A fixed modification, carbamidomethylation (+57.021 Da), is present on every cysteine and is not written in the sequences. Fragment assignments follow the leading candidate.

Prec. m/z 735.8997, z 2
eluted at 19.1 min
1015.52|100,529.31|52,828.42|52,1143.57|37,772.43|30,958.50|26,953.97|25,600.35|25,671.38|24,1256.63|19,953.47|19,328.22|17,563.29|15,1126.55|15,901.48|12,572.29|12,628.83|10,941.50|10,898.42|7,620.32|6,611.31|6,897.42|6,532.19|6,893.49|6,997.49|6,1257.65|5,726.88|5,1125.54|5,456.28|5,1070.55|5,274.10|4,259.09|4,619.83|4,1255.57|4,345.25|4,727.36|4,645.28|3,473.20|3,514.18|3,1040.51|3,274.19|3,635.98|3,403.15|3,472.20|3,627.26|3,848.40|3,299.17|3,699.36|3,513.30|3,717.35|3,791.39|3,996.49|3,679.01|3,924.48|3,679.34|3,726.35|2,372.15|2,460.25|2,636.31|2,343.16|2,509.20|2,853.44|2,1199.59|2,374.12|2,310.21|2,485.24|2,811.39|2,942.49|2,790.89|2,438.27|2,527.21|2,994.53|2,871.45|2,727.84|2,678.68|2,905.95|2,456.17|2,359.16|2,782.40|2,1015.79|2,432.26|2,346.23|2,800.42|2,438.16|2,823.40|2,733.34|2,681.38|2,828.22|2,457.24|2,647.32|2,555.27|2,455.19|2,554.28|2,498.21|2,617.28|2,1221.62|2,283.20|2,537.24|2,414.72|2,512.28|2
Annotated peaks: y2 +VR = 274.19, y4 +GT = 432.26, y5 +P = 529.31, y6 +A = 600.35, y7 +A = 671.38, y8 +T = 772.43, y9 +E = 901.48, y10 +G = 958.50, y11 +G = 1015.52, y12 +Q = 1143.57, y12++ = 572.29, y13++ +L = 628.83, b3 +TLL = 328.22, b4 +Q = 456.28, b5 +G = 513.30, b7 +GE = 699.36, b8 +T = 800.42, b9 +A = 871.45, b10 +A = 942.49, y5-NH3 = 512.28, y12-NH3 = 1126.55, y12-H2O++ = 563.29, y13-H2O++ = 619.83, y13-NH3++ = 620.32, b3-H2O = 310.21, b4-H2O = 438.27, b8-H2O = 782.40, b9-H2O = 853.44, b10-H2O = 924.48, int. LQG = 299.17, int. QGGE = 372.15
Ranking:
- TLLQGGETAAPGTVR - 99%
Calculated monoisotopic mass: 1469.7838 Da
Precursor error: +0.7 ppm
Matched intensity: 58%
Backbone bonds with an ion: 11 of 14
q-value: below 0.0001
Residues whose order the peaks leave open: T1-L2, G12-T13, V14-R15
Probable second peptide in the scan: TGDEELPANELER (2+, m/z 736.85): b3 = 274.10, b4 = 403.15, b5 = 532.19, b6 = 645.28, y7 = 828.42, y8 = 941.50, y9 = 1070.55, y10 = 1199.59

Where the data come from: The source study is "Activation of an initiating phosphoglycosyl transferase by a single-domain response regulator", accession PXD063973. The material is from Myxococcus xanthus DK 1622. Sample conditions: strain: DK1622 background; material: cells. Cleaved with trypsin. The measurements used Orbitrap Exploris 480 as the mass spectrometer and HCD for fragmentation.